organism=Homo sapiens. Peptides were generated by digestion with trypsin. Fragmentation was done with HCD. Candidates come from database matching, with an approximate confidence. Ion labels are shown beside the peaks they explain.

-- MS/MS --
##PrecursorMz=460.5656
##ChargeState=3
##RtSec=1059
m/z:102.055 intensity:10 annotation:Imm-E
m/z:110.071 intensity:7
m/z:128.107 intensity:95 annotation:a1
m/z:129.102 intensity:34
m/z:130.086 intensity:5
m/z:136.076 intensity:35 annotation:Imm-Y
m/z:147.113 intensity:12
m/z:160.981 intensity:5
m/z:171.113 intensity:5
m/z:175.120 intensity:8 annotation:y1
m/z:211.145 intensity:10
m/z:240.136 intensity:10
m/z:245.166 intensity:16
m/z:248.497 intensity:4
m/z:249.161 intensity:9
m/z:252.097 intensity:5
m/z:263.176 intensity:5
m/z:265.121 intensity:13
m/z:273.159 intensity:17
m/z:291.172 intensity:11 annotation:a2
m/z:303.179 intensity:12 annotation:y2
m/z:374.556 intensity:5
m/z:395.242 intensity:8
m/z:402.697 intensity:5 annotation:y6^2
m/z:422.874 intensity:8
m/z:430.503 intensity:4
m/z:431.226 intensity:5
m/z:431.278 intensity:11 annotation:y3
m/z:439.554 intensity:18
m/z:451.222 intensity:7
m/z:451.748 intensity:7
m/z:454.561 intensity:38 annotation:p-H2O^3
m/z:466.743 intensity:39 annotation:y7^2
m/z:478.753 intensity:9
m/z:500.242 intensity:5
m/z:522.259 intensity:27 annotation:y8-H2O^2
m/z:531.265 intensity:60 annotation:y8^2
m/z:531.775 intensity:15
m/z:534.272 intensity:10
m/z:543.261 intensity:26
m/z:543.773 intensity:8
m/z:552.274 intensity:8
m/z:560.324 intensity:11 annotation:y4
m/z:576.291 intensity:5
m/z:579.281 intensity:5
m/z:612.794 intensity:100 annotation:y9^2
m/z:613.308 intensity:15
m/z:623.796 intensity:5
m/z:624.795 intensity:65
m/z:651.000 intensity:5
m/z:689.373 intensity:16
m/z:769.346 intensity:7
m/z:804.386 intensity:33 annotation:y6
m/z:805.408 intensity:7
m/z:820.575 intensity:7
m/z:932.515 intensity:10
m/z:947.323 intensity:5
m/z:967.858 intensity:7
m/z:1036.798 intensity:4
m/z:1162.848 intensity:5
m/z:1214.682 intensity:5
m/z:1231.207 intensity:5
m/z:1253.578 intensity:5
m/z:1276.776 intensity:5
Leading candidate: [Acetyl]-IYEKDEEKQR
Est. probability: 99%
Other candidates: none
Theoretical neutral mass: 1378.6729 Da
Precursor error: +1.5 ppm
Explained intensity: 50%
Stretches of unproven order: D5-E6